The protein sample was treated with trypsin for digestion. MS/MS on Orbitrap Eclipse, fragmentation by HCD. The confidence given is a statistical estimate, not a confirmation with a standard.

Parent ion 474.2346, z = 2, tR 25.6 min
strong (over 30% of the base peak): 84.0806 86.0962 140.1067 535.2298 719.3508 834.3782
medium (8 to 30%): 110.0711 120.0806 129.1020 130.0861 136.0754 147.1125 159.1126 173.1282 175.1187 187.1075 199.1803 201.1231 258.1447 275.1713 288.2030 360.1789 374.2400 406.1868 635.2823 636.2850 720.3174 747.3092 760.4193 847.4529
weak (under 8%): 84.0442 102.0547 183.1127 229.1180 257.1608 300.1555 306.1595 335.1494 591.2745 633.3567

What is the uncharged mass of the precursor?
946.455 Da, from (m/z − 1.00728) × 2.

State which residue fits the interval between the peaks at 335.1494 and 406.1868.
A difference of 71.0374 is observed; it matches alanine (A), residue mass 71.0371.

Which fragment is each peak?
E-H2O immonium = 84.0442, L/I immonium = 86.0962, E immonium = 102.0547, y1 = 175.1187, a2 = 201.1231, b2 = 229.1180, int(DK[+56.0262]) = 300.1555, y2 = 335.1494, y5^2+ = 360.1789, y3 = 406.1868, y4 = 535.2298, y5 = 719.3508, y6 = 834.3782

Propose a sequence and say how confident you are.
1) IDK[+56.0262]EAC[+57.0215]R	probable

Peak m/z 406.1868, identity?
The ion observed at m/z 406.1868 is y3. It represents the last 3 residues (ACR), charge 1+.

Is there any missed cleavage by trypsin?
None.